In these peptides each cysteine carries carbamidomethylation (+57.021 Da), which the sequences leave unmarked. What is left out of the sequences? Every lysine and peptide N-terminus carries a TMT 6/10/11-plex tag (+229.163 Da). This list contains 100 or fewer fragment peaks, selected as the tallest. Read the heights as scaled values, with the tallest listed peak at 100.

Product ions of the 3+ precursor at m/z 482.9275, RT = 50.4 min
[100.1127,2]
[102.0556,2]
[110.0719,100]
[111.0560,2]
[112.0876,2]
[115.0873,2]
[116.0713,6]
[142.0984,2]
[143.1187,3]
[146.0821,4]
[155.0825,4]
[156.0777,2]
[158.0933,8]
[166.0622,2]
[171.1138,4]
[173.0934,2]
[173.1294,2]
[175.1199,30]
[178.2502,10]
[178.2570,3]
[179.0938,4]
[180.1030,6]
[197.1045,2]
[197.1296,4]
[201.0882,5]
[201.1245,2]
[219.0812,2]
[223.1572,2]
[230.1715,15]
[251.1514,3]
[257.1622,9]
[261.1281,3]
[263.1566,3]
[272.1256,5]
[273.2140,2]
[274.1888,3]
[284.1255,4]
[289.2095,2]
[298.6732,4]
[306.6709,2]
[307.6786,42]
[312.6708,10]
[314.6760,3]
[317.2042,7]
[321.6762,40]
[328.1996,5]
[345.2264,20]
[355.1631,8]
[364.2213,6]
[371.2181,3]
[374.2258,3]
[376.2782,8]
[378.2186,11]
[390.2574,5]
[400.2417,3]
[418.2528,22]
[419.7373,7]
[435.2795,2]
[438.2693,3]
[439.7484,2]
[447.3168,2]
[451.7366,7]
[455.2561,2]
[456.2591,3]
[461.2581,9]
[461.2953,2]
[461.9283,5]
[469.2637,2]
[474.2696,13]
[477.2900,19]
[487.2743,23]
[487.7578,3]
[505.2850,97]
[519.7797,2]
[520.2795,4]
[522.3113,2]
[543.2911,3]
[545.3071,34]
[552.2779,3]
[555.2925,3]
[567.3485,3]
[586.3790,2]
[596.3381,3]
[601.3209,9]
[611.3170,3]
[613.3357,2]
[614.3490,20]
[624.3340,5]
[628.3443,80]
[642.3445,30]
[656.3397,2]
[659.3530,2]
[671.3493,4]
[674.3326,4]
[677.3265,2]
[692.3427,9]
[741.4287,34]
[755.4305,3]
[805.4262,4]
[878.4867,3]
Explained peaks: 175.1199 is y1 +R, 274.1888 is y2 +V, 345.2264 is y3 +A, 474.2696 is y4 +E, 545.3071 is y5 +A, 692.3427 is y6 +M[+15.9949], 805.4262 is y7 +L, 317.2042 is b1 +S, 418.2528 is b2 +T, 505.2850 is b3 +S, 642.3445 is b4 +H, 321.6762 is b4++, 755.4305 is b5 +L, 378.2186 is b5++, 451.7366 is b6++ +M[+15.9949], 158.0933 is y1-NH3, 257.1622 is y2-NH3, 328.1996 is y3-NH3, 456.2591 is y4-H2O, 628.3443 is y6-CH4SO, 674.3326 is y6-H2O, 741.4287 is y7-CH4SO, 878.4867 is y8-CH4SO, 400.2417 is b2-H2O, 487.2743 is b3-H2O, 624.3340 is b4-H2O, 312.6708 is b4-H2O++, 289.2095 is a1, 390.2574 is a2, 477.2900 is a3, 614.3490 is a4, 143.1187 is int. AV-CO, 171.1138 is int. AV, 173.0934 is int. AE-CO, 201.0882 is int. AE, 219.0812 is int. M[+15.9949]A, 223.1572 is int. HL-CO, 251.1514 is int. HL, 261.1281 is int. LM[+15.9949], 272.1256 is int. AEA, 102.0556 is immonium E, 110.0719 is immonium H, 112.0876 is immonium R-NH3, 230.1715 is cleaved tag
Peptide call: STSHLM[+15.9949]AEAVR
Certainty: 0.99
Other candidates: none
Elemental formula: C57[13C]4H104N17[15N]O20S | Error: +7.4 ppm | Share of listed intensity explained: 75% | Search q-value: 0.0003 | Protein match: Threonine--tRNA ligase (thrS, B8FZH0) | Residues: 75-85 | Observed mass: 1445.761 Da | Specificity: one end was not made by the enzyme | Order taken from the database: none

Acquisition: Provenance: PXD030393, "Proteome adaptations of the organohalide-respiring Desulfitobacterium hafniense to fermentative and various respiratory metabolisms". Origin (species): Desulfitobacterium hafniense DCB-2. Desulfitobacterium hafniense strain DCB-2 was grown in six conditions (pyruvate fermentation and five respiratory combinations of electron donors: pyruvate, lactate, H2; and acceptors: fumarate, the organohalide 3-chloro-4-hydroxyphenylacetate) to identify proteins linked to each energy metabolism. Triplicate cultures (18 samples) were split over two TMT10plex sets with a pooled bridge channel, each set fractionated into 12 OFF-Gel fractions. Digestion protease: trypsin. Instrument: Orbitrap Fusion Lumos (fragmentation by HCD).